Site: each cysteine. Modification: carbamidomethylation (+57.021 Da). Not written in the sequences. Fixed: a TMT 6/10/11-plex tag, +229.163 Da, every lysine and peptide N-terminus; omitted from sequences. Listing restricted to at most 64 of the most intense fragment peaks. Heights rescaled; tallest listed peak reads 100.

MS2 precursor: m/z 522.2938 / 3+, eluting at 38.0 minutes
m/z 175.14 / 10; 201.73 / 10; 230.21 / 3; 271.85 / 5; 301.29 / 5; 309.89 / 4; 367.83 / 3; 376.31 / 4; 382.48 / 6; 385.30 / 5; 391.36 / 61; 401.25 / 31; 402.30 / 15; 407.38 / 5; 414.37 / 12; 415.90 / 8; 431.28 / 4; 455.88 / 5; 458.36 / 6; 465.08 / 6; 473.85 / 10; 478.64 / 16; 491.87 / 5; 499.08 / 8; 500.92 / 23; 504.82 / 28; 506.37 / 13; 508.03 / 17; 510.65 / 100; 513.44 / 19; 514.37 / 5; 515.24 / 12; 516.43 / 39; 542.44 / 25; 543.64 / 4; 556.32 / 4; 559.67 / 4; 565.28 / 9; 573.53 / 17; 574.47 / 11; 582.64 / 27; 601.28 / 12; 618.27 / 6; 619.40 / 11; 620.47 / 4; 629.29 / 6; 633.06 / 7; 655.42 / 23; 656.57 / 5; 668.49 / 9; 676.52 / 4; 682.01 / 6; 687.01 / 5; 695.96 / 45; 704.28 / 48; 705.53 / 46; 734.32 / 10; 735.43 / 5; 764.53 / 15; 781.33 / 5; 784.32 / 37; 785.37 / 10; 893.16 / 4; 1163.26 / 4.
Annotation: 175.14 y1 | 402.30 y3 | 201.73 y3(2+) | 309.89 y5(2+) | 781.33 y6 | 391.36 y6(2+) | 455.88 y7(2+) | 633.06 y10(2+) | 301.29 b1 | 414.37 b2 | 542.44 b3 | 655.42 b4 | 582.64 b8(2+) | 695.96 b10(2+) | 385.30 y3-NH3 | 573.53 b8-H2O(2+) | 687.01 b10-H2O(2+) | 516.43 p-H2O(3+) | 543.64 b3 iso1 | 656.57 b4 iso1
Peptide call: AIQLEYSEARR
Match confidence: 99%
Calculated mass: 1563.8572 Da; Precursor mass error: +1.5 ppm; Bond coverage: 8 of 10; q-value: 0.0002; Protein match: 26S proteasome non-ATPase regulatory subunit 3 (PSMD3, O43242); Residues: 297-307

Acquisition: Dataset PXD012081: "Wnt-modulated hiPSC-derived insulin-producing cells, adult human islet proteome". Taxon: Homo sapiens. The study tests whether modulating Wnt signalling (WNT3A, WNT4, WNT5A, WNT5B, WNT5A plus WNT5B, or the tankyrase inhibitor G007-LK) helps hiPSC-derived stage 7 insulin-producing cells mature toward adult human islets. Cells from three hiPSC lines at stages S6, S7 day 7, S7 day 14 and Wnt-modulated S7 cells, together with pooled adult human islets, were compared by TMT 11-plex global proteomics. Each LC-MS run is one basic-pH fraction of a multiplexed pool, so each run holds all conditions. Digest: trypsin. Spectra were recorded on Orbitrap Fusion using CID fragmentation. Fragments were measured at unit resolution, so match them within 0.5 m/z.